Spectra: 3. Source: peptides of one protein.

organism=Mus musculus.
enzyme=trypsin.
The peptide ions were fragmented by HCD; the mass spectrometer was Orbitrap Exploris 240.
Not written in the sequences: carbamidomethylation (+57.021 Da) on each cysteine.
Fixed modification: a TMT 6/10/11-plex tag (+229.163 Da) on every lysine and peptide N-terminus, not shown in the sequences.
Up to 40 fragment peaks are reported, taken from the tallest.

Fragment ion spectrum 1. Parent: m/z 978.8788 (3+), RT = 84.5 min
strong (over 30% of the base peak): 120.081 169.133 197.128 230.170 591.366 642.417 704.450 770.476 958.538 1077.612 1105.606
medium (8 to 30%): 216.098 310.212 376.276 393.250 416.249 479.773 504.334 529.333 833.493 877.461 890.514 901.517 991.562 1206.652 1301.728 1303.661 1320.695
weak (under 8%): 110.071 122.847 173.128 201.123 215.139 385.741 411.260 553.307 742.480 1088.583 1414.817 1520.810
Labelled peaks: 120.081 immonium F, 169.133 int PV-CO, 173.128 int TV-CO, 197.128 int PV, 201.123 int TV, 215.139 int IT, 216.098 int NT, 230.170 whole tag, 310.212 int PVI, 376.276 y1, 411.260 int PVIT, 416.249 b1, 504.334 y2, 529.333 b2, 553.307 y8^2+, 591.366 y3, 642.417 b3, 704.450 y4, 742.480 a4, 770.476 b4, 833.493 y5, 890.514 y6, 901.517 b5, 958.538 b6, 991.562 y7, 1077.612 a7, 1088.583 b7-NH3, 1105.606 b7, 1206.652 y9, 1301.728 b9, 1303.661 y10-NH3, 1320.695 y10, 1414.817 b10, 1520.810 y12
Sequence: WILQMGFPVITVNTNTGEISQK
Posterior probability: 0.99

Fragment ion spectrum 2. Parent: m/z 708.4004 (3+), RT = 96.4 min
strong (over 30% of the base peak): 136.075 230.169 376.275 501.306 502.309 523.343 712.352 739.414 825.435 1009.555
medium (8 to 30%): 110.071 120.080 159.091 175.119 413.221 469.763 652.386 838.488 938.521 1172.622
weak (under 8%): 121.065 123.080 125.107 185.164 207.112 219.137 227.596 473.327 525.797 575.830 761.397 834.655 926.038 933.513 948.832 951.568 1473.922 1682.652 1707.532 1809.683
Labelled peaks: 120.080 immonium F, 136.075 immonium Y, 230.169 whole tag, 376.275 y1, 523.343 y2, 652.386 y3, 712.352 b4, 739.414 y4, 825.435 b5, 838.488 y5, 938.521 b6, 951.568 y6, 1009.555 b7, 1172.622 b8
Sequence: MSTYLLAYIVSEFK
Posterior probability: 0.99

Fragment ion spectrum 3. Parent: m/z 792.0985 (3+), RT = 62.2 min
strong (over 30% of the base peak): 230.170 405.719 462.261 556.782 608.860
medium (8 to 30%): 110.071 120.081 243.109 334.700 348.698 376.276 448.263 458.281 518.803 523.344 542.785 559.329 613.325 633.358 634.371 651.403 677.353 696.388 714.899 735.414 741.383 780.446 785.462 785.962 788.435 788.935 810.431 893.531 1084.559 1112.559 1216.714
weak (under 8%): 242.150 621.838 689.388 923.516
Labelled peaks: 120.081 immonium F, 230.170 whole tag, 376.276 y1, 523.344 y2, 556.782 b7^2+, 613.325 b8^2+, 634.371 y3-NH3, 651.403 y3, 677.353 b9^2+, 689.388 b4-H2O, 696.388 y9^2+, 741.383 b10^2+, 780.446 y4, 893.531 y5, 1084.559 a7, 1112.559 b7
Sequence: RFSSEFELQQLEQFK
Posterior probability: 0.99

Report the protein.
Aminopeptidase N (Anpep, P97449).

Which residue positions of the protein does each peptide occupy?
MSTYLLAYIVSEFK (274-287), WILQMGFPVITVNTNTGEISQK (543-564), RFSSEFELQQLEQFK (907-921).

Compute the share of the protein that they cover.
Covered residues: 51/966 (5%).